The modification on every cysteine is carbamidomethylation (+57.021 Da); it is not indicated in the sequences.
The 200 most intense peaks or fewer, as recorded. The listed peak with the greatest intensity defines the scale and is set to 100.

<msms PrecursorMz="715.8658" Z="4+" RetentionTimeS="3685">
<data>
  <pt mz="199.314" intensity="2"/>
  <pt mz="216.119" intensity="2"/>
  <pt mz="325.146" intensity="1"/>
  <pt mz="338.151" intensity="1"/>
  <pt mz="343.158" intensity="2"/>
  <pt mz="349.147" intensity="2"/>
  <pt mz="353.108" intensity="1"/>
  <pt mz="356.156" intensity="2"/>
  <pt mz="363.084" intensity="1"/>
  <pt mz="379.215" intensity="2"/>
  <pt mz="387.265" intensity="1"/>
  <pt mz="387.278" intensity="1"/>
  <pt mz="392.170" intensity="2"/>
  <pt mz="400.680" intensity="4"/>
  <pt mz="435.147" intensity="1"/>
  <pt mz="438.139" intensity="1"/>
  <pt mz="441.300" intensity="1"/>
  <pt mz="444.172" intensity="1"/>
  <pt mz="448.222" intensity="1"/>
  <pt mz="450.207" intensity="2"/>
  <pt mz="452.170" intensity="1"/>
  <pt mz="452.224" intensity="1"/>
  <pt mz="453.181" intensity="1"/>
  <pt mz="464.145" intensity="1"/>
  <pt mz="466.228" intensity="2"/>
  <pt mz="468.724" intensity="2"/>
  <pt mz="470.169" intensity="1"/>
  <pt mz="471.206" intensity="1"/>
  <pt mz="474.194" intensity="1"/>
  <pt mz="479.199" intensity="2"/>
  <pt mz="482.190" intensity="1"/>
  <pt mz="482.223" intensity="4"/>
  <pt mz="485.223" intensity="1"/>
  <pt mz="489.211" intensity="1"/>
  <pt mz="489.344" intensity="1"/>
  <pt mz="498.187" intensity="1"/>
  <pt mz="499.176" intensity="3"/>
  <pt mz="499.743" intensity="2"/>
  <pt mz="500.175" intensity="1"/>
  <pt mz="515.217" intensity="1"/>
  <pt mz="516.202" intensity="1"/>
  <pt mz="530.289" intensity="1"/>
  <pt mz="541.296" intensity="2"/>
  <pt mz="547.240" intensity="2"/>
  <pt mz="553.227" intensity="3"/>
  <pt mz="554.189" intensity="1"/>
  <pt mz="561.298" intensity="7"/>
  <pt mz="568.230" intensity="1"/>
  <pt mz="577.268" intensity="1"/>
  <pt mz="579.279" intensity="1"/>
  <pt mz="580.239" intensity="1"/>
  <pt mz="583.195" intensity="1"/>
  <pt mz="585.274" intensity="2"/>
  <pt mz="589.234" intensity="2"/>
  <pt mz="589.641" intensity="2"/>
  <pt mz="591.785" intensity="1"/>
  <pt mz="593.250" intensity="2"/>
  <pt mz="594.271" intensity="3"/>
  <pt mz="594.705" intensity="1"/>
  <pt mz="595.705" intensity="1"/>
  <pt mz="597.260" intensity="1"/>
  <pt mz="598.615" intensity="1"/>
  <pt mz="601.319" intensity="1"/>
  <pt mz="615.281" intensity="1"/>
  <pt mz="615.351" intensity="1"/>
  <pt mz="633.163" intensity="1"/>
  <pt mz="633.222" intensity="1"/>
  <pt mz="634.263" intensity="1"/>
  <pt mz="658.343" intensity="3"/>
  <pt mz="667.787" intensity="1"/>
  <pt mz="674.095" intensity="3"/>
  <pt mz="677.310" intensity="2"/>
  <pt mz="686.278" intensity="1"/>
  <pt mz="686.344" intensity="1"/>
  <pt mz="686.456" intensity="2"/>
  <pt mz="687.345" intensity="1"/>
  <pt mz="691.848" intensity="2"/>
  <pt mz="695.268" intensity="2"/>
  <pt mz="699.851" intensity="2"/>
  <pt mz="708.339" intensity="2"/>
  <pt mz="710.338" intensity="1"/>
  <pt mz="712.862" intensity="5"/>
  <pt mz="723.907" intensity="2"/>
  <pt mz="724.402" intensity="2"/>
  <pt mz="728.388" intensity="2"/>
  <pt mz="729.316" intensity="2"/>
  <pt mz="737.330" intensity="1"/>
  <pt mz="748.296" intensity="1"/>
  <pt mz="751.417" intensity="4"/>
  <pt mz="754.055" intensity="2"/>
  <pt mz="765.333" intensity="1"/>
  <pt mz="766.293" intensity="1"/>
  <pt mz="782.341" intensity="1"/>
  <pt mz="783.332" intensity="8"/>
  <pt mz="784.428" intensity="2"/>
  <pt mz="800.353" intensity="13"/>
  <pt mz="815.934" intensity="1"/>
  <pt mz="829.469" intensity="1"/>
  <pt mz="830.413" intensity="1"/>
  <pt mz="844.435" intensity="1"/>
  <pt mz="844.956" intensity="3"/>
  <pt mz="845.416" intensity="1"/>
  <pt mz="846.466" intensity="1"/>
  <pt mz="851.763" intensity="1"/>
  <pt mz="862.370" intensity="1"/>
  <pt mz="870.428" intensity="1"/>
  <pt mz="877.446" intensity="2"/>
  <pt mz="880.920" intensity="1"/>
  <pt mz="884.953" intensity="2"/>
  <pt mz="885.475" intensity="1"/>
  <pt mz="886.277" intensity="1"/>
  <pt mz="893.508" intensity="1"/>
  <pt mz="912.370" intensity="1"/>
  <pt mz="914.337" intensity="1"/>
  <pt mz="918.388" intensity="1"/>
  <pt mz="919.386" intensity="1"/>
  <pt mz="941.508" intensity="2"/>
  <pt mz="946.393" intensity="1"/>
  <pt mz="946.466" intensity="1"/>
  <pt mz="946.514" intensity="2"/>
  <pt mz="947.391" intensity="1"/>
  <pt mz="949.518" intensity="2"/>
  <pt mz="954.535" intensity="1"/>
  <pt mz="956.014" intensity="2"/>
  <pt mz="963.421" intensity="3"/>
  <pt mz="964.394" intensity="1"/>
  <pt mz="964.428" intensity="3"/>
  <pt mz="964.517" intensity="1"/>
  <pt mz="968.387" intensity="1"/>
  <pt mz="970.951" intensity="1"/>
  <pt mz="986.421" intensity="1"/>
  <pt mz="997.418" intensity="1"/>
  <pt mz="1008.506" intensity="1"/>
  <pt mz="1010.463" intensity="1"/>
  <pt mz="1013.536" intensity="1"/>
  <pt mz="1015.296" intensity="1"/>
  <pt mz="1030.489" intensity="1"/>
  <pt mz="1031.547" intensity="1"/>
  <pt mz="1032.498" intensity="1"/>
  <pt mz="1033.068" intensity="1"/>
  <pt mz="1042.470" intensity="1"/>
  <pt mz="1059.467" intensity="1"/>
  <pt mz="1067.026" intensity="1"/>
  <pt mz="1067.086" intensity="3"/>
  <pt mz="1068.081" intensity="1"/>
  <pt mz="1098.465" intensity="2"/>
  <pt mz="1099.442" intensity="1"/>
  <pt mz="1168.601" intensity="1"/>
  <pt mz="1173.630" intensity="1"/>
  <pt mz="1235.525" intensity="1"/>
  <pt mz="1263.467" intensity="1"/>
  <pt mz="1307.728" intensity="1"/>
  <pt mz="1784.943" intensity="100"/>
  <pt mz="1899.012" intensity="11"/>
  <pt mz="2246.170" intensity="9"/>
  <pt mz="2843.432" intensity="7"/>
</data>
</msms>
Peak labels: y6+ (686.456) | y13++ (751.417) | y14++ +E (815.934) | y16+ +PG (1784.943) | y17++ +I (949.518) | y20+ +NAY (2246.170) | b5+ (516.202) | b6+ +V (615.281) | b7+ +N (729.316) | b8+ +A (800.353) | b9+ +Y (963.421) | b5-NH3+ (499.176) | b6-H2O+ (597.260) | b8-H2O+ (782.341) | b8-NH3+ (783.332) | b9-NH3+ (946.393) | b10-NH3+ (1059.467) | b19-H2O++ (1010.463) | int VNAY (448.222) | b5-NH3+ 13C (500.175) | b9-NH3+ 13C (947.391) | b9+ 13C (964.428)
Suggested sequence: TNGNEVNAYIPGEGHNLQEHSIVLVR
Match confidence: probable
Molecular formula: C123H194N38O41
Error: +2.7 ppm
Explained intensity: 43%
Cleavages seen: 9 of 25
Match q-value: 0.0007
Source protein: Small ribosomal subunit protein uS12 (rpsL, A5FMY5)
Residues: 58-83
Species: Flavobacterium johnsoniae
Order not shown by the fragments: T1-E5, P11-G12, G14-H20, S21-R26

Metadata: The analysed material came from Flavobacterium johnsoniae. Sample conditions: medium: CYE medium. Proteolytic enzyme: trypsin. The instrument used was timsTOF Pro.